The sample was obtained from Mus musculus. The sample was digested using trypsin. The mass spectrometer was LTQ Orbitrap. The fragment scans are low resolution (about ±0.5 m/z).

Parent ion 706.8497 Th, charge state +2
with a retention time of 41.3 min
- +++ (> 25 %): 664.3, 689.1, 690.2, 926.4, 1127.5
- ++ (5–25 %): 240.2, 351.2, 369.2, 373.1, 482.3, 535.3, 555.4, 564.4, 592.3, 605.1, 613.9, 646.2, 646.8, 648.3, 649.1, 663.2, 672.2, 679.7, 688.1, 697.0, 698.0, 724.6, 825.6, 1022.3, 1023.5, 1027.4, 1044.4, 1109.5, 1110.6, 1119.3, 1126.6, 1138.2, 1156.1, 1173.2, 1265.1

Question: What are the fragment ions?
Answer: y2 +SK[+6.0201] = 240.2, y3 +E = 369.2, y4 +L = 482.3, y6 +NQ = 724.6, y7 +T = 825.6, y8 +T = 926.4, y10 +SN = 1127.5, y10++ = 564.4, y11++ +V = 613.9, b4 = 373.1, b7 +NTT = 689.1, b10 +NQL = 1044.4, y3-H2O = 351.2, y5-H2O = 592.3, y10-H2O = 1109.5, y10-NH3 = 1110.6, y10-H2O++ = 555.4, b7-NH3 = 672.2, b10-NH3 = 1027.4, precursor-H2O++ = 698.0

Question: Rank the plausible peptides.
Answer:
  DAVSNTTNQLESK[+6.0201] (firm, 99%)

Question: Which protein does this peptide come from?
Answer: Kinectin (Ktn1, Q61595), residues 434 to 446.